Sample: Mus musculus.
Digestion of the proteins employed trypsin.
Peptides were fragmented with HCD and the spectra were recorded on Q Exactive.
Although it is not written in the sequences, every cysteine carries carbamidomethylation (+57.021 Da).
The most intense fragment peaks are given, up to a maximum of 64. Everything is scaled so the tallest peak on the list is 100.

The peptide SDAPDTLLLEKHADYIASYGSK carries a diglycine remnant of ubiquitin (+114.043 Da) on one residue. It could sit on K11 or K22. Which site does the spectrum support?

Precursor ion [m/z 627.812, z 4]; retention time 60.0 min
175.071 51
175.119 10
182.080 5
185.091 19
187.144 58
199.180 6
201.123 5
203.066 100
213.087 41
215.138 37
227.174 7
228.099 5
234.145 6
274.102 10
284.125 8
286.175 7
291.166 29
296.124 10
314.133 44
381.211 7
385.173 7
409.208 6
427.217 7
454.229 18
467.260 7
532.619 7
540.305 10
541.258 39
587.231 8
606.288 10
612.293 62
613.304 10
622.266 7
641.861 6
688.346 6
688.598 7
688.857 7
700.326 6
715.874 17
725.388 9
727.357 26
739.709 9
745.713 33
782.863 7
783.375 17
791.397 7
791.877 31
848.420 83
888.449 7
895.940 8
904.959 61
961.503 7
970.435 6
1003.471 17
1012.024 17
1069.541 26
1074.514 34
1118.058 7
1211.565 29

On the basis of y5 at 541.258, y6 at 612.293 and y10 at 1074.514, the site that fits is K11, not K22. SDAPDTLLLEK[GG]HADYIASYGSK, modified at K11.

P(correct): 99%
Assigned peaks: y2 (234.15); y3 (291.17); y4 (454.23); y5 (541.26); y6 (612.29); y7 (725.39); y8 (888.45); y9 (1003.47); y10 (1074.51); y11 (1211.57); y11(2+) (606.29); y12(2+) (727.36); y13(2+) (791.88); y14(2+) (848.42); y15(2+) (904.96); y16(2+) (961.50); y17(2+) (1012.02); y18(2+) (1069.54); y19(2+) (1118.06); y19(3+) (745.71); b2 (203.07); b3 (274.10); b6 (587.23); a2 (175.07); internal PD-CO (185.09); internal TL-CO (187.14); internal LL-CO (199.18); internal PD (213.09); internal TL (215.14); internal LL (227.17); internal DAP (284.13); internal PDT-H2O (296.12); internal PDT (314.13); internal APDT (385.17); internal PDTL (427.22); internal PDTLL (540.31)